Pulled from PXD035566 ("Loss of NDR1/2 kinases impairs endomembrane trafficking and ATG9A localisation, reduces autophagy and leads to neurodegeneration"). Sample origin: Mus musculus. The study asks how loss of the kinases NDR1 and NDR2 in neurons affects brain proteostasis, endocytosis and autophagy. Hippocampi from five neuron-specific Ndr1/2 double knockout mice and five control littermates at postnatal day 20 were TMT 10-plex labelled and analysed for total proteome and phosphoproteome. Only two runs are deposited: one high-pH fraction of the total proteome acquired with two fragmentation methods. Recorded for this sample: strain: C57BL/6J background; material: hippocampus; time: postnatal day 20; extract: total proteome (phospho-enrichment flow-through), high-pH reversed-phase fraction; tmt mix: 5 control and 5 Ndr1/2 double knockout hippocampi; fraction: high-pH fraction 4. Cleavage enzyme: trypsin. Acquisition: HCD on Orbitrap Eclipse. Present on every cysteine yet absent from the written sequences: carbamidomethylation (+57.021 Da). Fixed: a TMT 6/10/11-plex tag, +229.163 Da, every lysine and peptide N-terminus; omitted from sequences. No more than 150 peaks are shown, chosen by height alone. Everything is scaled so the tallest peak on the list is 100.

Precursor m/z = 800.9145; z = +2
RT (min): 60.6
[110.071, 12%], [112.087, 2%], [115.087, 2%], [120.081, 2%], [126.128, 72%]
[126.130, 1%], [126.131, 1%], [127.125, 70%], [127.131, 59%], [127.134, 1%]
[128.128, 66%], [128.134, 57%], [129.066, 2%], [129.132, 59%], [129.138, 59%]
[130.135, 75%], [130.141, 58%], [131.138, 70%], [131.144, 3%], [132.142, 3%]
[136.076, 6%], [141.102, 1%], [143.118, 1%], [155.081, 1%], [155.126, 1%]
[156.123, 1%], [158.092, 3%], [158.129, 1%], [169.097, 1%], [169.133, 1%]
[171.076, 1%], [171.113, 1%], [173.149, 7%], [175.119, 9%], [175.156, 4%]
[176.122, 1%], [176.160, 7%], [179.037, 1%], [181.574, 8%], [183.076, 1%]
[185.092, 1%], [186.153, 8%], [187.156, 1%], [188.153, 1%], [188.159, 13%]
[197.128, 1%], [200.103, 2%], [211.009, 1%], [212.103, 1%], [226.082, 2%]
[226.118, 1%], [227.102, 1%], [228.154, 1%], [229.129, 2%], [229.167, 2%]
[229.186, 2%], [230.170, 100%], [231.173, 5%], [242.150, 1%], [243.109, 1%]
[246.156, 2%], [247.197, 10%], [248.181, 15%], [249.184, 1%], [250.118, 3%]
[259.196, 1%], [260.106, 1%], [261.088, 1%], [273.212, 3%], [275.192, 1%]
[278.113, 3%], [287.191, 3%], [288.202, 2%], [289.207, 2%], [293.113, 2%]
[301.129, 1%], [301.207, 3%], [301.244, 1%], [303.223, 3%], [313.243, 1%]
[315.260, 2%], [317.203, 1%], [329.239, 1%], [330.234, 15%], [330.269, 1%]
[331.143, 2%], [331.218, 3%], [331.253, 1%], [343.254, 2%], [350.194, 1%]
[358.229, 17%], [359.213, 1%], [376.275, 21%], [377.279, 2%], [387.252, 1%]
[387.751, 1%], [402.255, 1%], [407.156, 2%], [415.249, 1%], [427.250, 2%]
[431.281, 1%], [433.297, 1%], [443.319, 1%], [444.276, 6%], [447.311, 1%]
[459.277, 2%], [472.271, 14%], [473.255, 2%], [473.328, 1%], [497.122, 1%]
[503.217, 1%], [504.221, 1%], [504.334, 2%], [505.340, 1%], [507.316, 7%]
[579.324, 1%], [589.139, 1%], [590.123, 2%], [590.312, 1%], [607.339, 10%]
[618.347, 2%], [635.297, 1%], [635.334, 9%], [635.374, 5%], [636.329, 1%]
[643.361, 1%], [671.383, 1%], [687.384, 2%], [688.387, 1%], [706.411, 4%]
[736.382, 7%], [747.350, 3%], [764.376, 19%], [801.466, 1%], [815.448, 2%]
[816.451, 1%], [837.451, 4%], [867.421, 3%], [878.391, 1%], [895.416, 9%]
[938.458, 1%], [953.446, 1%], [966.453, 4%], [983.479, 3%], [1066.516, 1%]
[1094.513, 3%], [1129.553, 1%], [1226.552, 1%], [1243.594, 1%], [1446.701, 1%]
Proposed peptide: QNYEMAQMK (near certain)
Modifications: only the fixed ones
Error: -0.6 ppm
Explained intensity: 80%
Bond coverage: 8 of 8
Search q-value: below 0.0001
Species: Mus musculus
Assignments:
tag reporter	126.128
tag reporter	126.130
tag reporter	126.131
tag reporter	127.125
tag reporter	127.131
tag reporter	127.134
tag reporter	128.128
tag reporter	128.134
tag reporter	129.132
tag reporter	129.138
tag reporter	130.135
tag reporter	130.141
tag reporter	131.138
tag reporter	131.144
tag reporter M+1	132.142
immonium Y	136.076
intact tag	230.170
intact tag M+1	231.173
a1	330.234
internal MAQ	331.143
b1	358.229
y1	376.275
y1 M+1	377.279
internal NYE	407.156
a2	444.276
b2	472.271
y2	507.316
a3	607.339
y3-NH3	618.347
b3	635.334
y3	635.374
y4	706.411
a4	736.382
b4-NH3	747.350
b4	764.376
y5	837.451
a5	867.421
b5-NH3	878.391
b5	895.416
a6	938.458
b6	966.453
a7	1066.516
b7	1094.513
y7	1129.553
y8	1243.594